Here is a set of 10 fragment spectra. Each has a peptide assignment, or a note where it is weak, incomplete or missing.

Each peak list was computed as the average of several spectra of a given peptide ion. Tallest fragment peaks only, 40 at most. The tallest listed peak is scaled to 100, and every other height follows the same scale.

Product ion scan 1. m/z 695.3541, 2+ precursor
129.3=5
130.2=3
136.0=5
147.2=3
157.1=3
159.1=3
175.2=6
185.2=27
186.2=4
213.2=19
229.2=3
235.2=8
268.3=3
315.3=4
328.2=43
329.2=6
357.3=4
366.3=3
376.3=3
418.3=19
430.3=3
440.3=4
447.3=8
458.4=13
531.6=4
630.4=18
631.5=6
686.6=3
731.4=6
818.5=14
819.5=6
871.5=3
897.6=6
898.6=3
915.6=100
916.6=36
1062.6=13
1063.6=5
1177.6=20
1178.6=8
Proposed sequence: VLDFPSTPDSGVR (0.99)
Peaks accounted for: y1 at 175.2, y4 at 418.3, y6 at 630.4, y7 at 731.4, y7^2+ at 366.3, y8 at 818.5, y9 at 915.6, y9^2+ at 458.4, y10 at 1062.6, y11 at 1177.6, b2 at 213.2, b3 at 328.2, y1-H2O at 157.1, y7-H2O^2+ at 357.3, y9-H2O at 897.6, a2 at 185.2, a4 at 447.3, precursor-H2O^2+ at 686.6, y8 isotope at 819.5, y9 isotope at 916.6, y10 isotope at 1063.6, y11 isotope at 1178.6

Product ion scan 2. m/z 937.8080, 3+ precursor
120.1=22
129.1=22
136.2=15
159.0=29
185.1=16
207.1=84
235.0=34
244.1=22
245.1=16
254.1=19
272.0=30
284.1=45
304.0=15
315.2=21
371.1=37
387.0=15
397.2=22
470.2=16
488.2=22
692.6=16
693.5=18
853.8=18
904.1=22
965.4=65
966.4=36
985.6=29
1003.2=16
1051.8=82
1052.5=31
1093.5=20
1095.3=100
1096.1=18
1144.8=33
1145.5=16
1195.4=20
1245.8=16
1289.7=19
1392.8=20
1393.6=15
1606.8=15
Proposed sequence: SFSTTVSPWIVTLDALKPFMC[+57.0215]DAPK (0.99)
Peaks accounted for: y2 at 244.1, y3 at 315.2, y8 at 965.4, y9 at 1093.5, y14 at 1606.8, y17^2+ at 1003.2, y18^2+ at 1051.8, y19^2+ at 1095.3, y20^2+ at 1144.8, y21^2+ at 1195.4, y22^2+ at 1245.8, b2 at 235.0, y1-H2O at 129.1, b3-H2O at 304.0, a2 at 207.1, y15^2+ or y23-H2O^3+ at 853.8, immonium F at 120.1, immonium W at 159.0, y8 isotope at 966.4

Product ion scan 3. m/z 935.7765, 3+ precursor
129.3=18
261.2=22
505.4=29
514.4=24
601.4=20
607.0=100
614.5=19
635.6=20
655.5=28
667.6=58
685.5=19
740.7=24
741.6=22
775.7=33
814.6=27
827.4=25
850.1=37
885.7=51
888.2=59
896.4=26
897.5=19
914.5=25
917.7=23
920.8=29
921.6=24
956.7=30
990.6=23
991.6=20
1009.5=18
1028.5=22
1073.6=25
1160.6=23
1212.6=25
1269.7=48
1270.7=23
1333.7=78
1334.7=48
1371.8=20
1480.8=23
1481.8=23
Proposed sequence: SPGGNTSPESINAIFPVM[+15.9949]GYDHSAVNK (0.90)
Peaks accounted for: y2 at 261.2, y6 at 655.5, y9 at 990.6, y12 at 1333.7, y12^2+ at 667.6, y13 at 1480.8, y13^2+ at 740.7, b6 at 514.4, b7 at 601.4, b9 at 827.4, b10 at 914.5, b13 at 1212.6, b13^2+ at 607.0, b10-H2O at 896.4, b11-H2O or b20-H2O^2+ at 1009.5, y12 isotope at 1334.7, y13 isotope at 1481.8

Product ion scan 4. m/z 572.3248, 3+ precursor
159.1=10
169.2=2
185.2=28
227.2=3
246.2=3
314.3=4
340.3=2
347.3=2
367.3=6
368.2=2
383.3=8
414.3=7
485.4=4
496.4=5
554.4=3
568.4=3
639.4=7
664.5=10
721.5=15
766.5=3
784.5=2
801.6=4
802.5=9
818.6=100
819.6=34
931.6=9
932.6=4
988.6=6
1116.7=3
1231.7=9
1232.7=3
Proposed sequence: VITAVN[+0.9840]GQLPGPAIHAR (0.95)
Peaks accounted for: y2 at 246.2, y3 at 383.3, y4 at 496.4, y6 at 664.5, y7 at 721.5, y8 at 818.6, y9 at 931.6, y11 at 1116.7, y12 at 1231.7, b3 at 314.3, b8 at 784.5, y8-NH3 at 801.6, b4-H2O at 367.3, b7-NH3 at 639.4, b8-H2O at 766.5, a2 at 185.2, y8 isotope at 819.6, y9 isotope at 932.6, y12 isotope at 1232.7

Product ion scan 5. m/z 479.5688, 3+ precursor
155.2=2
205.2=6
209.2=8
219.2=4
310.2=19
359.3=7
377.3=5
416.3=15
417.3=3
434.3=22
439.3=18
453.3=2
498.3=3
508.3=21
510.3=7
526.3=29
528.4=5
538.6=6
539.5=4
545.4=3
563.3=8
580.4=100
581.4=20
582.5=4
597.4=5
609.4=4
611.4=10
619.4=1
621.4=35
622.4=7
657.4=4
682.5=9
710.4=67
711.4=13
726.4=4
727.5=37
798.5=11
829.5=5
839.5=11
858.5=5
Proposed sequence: THAESIAFFGGGSR (0.90)
Peaks accounted for: y6 at 580.4, y7 at 727.5, y8 at 798.5, b3 at 310.2, b4 at 439.3, b5 at 526.3, b7 at 710.4, y4-NH3 at 359.3, y5-NH3 at 416.3, y6-NH3 at 563.3, b5-H2O at 508.3, b6-H2O at 621.4, b8-H2O at 839.5, a5 at 498.3, a6 at 611.4, a7 at 682.5, y5-NH3 isotope at 417.3, y6 isotope at 581.4, b6-H2O isotope at 622.4, b7 isotope at 711.4

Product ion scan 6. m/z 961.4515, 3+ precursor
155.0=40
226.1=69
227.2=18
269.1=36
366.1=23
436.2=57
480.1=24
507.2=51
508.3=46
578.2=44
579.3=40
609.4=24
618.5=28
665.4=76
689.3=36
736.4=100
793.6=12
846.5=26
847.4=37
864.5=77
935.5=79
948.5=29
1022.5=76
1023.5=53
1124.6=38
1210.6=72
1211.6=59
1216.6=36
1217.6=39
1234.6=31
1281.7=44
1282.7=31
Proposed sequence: SSEGFQALQQSAPGAAAASTSAQASAADSSK (0.90)
Peaks accounted for: y4 at 436.2, y5 at 507.2, y6 at 578.2, y7 at 665.4, y8 at 736.4, y9 at 864.5, y10 at 935.5, y11 at 1022.5, y13 at 1210.6, y14 at 1281.7, b9 at 948.5, b12 at 1234.6, y9-H2O at 846.5, b7-H2O at 689.3, b12-H2O at 1216.6, b12-NH3 at 1217.6, y11 isotope at 1023.5, y13 isotope at 1211.6, y14 isotope at 1282.7

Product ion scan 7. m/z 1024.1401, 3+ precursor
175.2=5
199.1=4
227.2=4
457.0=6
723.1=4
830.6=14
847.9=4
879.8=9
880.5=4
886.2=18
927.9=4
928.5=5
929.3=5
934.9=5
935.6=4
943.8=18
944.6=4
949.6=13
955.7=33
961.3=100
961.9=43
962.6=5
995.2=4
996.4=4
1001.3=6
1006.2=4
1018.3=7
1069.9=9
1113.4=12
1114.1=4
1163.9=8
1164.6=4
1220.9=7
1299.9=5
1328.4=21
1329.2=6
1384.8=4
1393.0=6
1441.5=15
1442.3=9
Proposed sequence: STPEGGTNTSHDQGQQ[+0.9840]SSTGAEGSQVPLRR (0.30); else STPEGGTNTSHDQGQ[+0.9840]QSSTGAEGSQVPLRR (0.25); else STPEGGTNTSHDQ[+0.9840]GQQSSTGAEGSQVPLRR (0.15); else STPEGGTN[+0.9840]TSHDQGQQSSTGAEGSQVPLRR (0.10); else another sequence or form (0.20)
The peaks do not settle the modification site.
Peaks accounted for, assuming the first: y1 at 175.2, y8^2+ at 457.0, y14^2+ at 723.1, y17^2+ at 879.8, y18^2+ at 943.8, y20^2+ at 1069.9, y21^2+ at 1113.4, y22^2+ at 1163.9, y26^2+ at 1328.4, y26^3+ at 886.2, y28^2+ at 1441.5, y28^3+ at 961.3, y29^3+ at 995.2, y18-H2O^2+ at 934.9, y28-H2O^3+ at 955.7, precursor-H2O^3+ at 1018.3

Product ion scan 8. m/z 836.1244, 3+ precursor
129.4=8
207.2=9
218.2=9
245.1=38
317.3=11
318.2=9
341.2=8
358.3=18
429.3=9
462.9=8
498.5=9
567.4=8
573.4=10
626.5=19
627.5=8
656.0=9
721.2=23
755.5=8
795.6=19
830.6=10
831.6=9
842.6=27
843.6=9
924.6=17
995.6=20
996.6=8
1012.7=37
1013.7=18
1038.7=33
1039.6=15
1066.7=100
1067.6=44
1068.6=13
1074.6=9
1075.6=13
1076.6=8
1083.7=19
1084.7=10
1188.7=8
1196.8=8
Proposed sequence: RLAPELDEAAPM[+15.9949]LAGLSEPIVVAK (0.99)
Peaks accounted for: y2 at 218.2, y3 at 317.3, y6 at 626.5, y7 at 755.5, y8 at 842.6, y10 at 1012.7, y11 at 1083.7, y12 at 1196.8, y14^2+ at 721.2, b3 at 341.2, b5 at 567.4, b7 at 795.6, b8 at 924.6, b8^2+ at 462.9, b9 at 995.6, b9^2+ at 498.5, b10 at 1066.7, b12^2+ at 656.0, a10 at 1038.7, precursor-H2O^3+ at 830.6, y6 isotope at 627.5, y8 isotope at 843.6, b9 isotope at 996.6, y10 isotope at 1013.7, b10 isotope at 1067.6, y11 isotope at 1084.7

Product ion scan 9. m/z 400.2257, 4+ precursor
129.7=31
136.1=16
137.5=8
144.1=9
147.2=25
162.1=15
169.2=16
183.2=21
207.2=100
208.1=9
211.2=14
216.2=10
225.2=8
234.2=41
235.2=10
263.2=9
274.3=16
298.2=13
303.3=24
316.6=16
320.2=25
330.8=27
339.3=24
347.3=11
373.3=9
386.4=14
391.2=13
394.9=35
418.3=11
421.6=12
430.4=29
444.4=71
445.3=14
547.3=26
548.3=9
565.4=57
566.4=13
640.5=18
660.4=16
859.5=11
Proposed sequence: SHHANLQAVPVPLSK (0.99)
Peaks accounted for: y1 at 147.2, y2 at 234.2, y3 at 347.3, y4 at 444.4, y6 at 640.5, b2 at 225.2, b5 at 547.3, b5^2+ at 274.3, b6 at 660.4, b6^2+ at 330.8, b7^2+ at 394.9, b8 at 859.5, b8^2+ at 430.4, b12^3+ at 418.3, y2-H2O at 216.2, b2-H2O at 207.2, y4 isotope at 445.3, b5 isotope at 548.3

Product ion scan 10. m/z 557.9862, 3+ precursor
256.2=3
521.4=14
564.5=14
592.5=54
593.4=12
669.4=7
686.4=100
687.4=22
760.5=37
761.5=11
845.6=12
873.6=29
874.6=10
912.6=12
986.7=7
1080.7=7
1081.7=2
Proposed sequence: RVPPAAPALLPNYHR (0.90)
Peaks accounted for: y5 at 686.4, y7 at 912.6, y9 at 1080.7, b2 at 256.2, b5 at 521.4, b6 at 592.5, b8 at 760.5, b9 at 873.6, b10 at 986.7, y5-NH3 at 669.4, a6 at 564.5, a9 at 845.6, b6 isotope at 593.4, y5 isotope at 687.4, b8 isotope at 761.5, b9 isotope at 874.6, y9 isotope at 1081.7

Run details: Sample organism: Zea mays. Fragmentation = HCD. Fragment tolerance: 0.5 m/z.